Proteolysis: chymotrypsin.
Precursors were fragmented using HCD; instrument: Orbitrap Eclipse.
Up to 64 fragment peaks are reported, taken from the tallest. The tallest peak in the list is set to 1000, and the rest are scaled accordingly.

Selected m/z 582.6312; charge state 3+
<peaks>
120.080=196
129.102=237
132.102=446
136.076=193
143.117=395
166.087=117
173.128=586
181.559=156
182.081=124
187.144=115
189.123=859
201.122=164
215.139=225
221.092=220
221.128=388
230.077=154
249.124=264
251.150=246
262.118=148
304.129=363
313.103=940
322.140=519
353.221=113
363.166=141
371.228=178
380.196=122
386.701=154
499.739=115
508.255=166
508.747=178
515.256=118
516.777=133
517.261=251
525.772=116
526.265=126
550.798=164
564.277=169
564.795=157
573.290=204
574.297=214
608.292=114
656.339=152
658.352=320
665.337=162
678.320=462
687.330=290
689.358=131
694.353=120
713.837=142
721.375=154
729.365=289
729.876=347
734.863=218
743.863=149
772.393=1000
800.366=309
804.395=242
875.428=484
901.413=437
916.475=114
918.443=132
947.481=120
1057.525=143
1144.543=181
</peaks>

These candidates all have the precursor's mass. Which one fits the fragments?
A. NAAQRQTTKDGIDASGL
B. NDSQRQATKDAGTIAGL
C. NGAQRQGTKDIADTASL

(B)

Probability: 0.99
Peaks accounted for:
  132.102 y1
  189.123 y2
  230.077 b2
  800.366 b7
  901.413 b8
  515.256 b9^2
  1144.543 b10
  608.292 b11^2
  687.330 b13^2
  743.863 b14^2
  564.795 y12-NH3^2
  678.320 b13-H2O^2
  734.863 b14-H2O^2